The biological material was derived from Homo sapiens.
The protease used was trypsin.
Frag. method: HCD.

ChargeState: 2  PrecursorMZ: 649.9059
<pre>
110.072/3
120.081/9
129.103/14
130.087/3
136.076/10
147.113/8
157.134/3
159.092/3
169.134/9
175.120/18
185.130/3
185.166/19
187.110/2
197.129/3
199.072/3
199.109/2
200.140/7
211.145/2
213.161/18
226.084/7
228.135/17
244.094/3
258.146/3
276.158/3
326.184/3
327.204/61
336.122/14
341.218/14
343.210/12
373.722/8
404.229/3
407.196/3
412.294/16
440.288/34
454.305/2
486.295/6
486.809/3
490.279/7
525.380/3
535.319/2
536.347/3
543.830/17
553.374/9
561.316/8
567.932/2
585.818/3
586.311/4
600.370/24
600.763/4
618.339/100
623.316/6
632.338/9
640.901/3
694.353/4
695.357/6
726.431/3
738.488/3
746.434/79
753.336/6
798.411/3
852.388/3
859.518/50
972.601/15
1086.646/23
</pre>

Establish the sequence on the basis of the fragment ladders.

In neutral form, the 2+ precursor at m/z 649.9059 has a mass of 1297.797 Da.

y ladder, starting at 19.018 for water plus a proton, read from the C-terminus:
y1 175.120: +156.102 = R
y3 343.210: +168.090 = possibly A + P
y4 490.279: +147.069 = F
y5 561.316: +71.037 = A
y6 618.339: +57.023 = G
y7 746.434: +128.095 = K
y8 859.518: +113.084 = L/I
y9 972.601: +113.083 = L/I
y10 1086.646: +114.045 = N
Going from the last y ion to the whole peptide (MH+): 212.16 = possibly L/I + V

b series, N-terminal residue first, counted from a proton (1.007):
b2 213.161: +212.154 = possibly L/I + V
b3 327.204: +114.043 = N
b4 440.288: +113.084 = L/I
b5 553.374: +113.086 = L/I
b7 738.488: +185.114 = possibly G + K

Together the steps give [gap 212.154]NLLKGAF[gap 168.090]R, with each open stretch written as its mass. Each L may be isoleucine.

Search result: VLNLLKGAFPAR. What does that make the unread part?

212.154 = VL (calculated 212.152)
168.090 = PA (calculated 168.090)
Peptide mass: 1297.787 Da (calculated).

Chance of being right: 99%
Fragment assignments:
imm F	120.08
y1	175.12
a2	185.17
int. LN-CO	200.14
b2	213.16
int. LN	228.14
y3-NH3	326.18
b3	327.20
int. LNL	341.22
y3	343.21
y7²⁺	373.72
int. KGAF	404.23
a4	412.29
b4	440.29
int. LNLL	454.31
y9²⁺	486.81
y4	490.28
a5	525.38
y10-NH3²⁺	535.32
b5-NH3	536.35
y10²⁺	543.83
b5	553.37
y5	561.32
y11²⁺	600.37
y6	618.34
parent-H2O²⁺	640.90
b7	738.49
y7	746.43
y8	859.52
y9	972.60
y10	1086.65